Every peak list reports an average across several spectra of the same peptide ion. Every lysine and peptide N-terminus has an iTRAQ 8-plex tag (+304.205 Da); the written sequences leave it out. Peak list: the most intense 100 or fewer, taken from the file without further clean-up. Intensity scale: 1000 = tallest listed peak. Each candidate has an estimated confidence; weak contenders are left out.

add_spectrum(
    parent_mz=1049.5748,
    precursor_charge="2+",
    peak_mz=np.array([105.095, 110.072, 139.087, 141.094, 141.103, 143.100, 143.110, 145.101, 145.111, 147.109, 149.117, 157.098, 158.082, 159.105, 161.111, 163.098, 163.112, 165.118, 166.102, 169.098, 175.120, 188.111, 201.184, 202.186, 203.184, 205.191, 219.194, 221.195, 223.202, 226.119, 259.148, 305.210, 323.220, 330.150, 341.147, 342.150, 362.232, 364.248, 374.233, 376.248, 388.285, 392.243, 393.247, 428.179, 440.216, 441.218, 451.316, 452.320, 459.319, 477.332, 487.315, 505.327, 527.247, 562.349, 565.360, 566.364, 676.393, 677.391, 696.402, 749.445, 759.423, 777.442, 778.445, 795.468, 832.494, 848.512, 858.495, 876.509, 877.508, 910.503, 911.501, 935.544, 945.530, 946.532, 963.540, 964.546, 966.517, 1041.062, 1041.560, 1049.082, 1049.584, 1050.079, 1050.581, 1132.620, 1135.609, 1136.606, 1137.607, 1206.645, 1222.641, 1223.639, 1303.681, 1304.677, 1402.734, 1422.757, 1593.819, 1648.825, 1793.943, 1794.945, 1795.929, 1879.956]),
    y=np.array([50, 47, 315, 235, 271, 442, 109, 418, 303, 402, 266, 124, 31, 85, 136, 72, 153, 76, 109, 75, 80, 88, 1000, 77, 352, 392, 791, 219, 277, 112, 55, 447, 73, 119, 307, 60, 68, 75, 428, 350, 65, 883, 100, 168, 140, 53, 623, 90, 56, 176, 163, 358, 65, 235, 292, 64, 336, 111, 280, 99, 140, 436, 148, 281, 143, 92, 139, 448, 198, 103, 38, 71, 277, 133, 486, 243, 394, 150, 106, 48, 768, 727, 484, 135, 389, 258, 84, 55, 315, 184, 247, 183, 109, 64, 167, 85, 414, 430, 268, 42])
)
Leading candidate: SIGNTVSPQDVMNK - 99%
Formula: C75[13C]14H152N24[15N]2O29S
Explained intensity: 55%
Backbone bonds with an ion: 12 of 13
Source protein: Isoleucine--tRNA ligase (ileS, P00956)
Location: 606-619
Organism: Escherichia coli
Residues the ladder does not order: P8-Q9
Fragment assignments: 451.316 -> y(1) | 565.360 -> y(2) | 696.402 -> y(3) | 795.468 -> y(4) | 910.503 -> y(5) | 1135.609 -> y(7) | 1222.641 -> y(8) | 1422.757 -> y(10) | 1593.819 -> y(12) | 392.243 -> b(1) | 505.327 -> b(2) | 562.349 -> b(3) | 676.393 -> b(4) | 777.442 -> b(5) | 876.509 -> b(6) | 963.540 -> b(7) | 1303.681 -> b(10) | 1402.734 -> b(11) | 487.315 -> b(2)-18 | 759.423 -> b(5)-18 | 858.495 -> b(6)-18 | 945.530 -> b(7)-18 | 364.248 -> a(1) | 477.332 -> a(2) | 749.445 -> a(5) | 848.512 -> a(6) | 935.544 -> a(7) | 1041.062 -> precursor-17(2+) | 1049.584 -> precursor(2+) | 341.147 -> int. PQD | 428.179 -> int. SPQD | 440.216 -> int. PQDV | 305.210 -> intact tag | 342.150 -> int. PQD isotope | 393.247 -> b(1) isotope | 441.218 -> int. PQDV isotope | 452.320 -> y(1) isotope | 566.364 -> y(2) isotope | 677.391 -> b(4) isotope | 778.445 -> b(5) isotope | 877.508 -> b(6) isotope | 911.501 -> y(5) isotope | 946.532 -> b(7)-18 isotope | 964.546 -> b(7) isotope | 1041.560 -> precursor-17(2+) isotope | 1050.079 -> precursor(2+) isotope | 1050.581 -> precursor(2+) 2nd isotope | 1136.606 -> y(7) isotope | 1137.607 -> y(7) 2nd isotope | 1223.639 -> y(8) isotope | 1304.677 -> b(10) isotope

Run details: Biological source: Escherichia coli. The experiment used HCD for fragmentation.